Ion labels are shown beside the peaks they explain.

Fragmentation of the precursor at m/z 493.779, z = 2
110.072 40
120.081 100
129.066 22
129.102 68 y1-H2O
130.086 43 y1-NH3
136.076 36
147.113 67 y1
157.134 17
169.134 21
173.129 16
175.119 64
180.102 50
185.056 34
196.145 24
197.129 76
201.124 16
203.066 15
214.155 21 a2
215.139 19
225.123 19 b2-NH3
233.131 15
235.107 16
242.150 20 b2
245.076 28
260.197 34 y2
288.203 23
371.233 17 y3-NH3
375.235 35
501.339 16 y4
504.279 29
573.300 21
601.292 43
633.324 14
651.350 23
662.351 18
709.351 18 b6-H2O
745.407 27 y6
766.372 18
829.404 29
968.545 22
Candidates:
- QLDELQLK - 0.98
Modified residues: none
Chemical formula: C43H75N11O15
Explained intensity: 28%
Cleavages seen: 4 of 7
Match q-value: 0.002
Peptide ends: one end was not made by the enzyme
Residues the ladder does not order: Q1-L2, D3-E4, L5-Q6

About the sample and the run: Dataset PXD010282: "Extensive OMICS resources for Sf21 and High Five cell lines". Organisms in this study: Spodoptera frugiperda and Trichoplusia ni. Conditions of this sample: strain: Sf21; material: cells; extract: tryptic peptides, high pH reversed-phase prefractionated; method: MaxQuant Andromeda peak list, HCD FTMS. Enzyme: trypsin. These are deconvoluted peaks, so an ion of higher charge, the precursor included, can appear at its 1+ m/z.